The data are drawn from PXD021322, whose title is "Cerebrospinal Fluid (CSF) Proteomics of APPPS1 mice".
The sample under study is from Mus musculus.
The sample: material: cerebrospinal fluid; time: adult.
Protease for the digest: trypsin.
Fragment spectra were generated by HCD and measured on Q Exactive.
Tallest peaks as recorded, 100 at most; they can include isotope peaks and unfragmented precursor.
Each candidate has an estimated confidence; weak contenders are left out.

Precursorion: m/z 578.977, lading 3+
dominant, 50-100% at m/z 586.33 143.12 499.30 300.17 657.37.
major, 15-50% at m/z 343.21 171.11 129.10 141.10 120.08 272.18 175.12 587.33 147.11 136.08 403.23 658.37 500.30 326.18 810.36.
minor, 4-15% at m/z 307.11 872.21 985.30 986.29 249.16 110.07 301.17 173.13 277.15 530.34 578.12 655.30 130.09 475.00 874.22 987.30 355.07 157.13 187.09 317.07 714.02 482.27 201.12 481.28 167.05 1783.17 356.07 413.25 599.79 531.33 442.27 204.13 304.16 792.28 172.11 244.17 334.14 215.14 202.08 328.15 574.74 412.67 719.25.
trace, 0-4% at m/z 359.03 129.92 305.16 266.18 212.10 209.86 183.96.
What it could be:
1) LWIYSTSNLASGVPAR | firm, 99%
Molecular formula: C79H123N21O23
Bond coverage: 8 of 15
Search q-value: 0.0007
Observed mass: 1733.909 Da
Residues whose order the peaks leave open: L1-W2, Y4-L9, P14-A15
Peak labels: 136.08 is immonium Y | 172.11 is y3^2+ | 175.12 is y1 | 202.08 is int SN | 249.16 is int IY-CO | 272.18 is a2 | 277.15 is int IY | 300.17 is b2 | 301.17 is b2 isotope | 326.18 is y3-NH3 | 343.21 is y3 | 413.25 is b3 | 442.27 is y4 | 482.27 is y5-NH3 | 499.30 is y5 | 500.30 is y5 isotope | 586.33 is y6 | 587.33 is y6 isotope | 657.37 is y7 | 658.37 is y7 isotope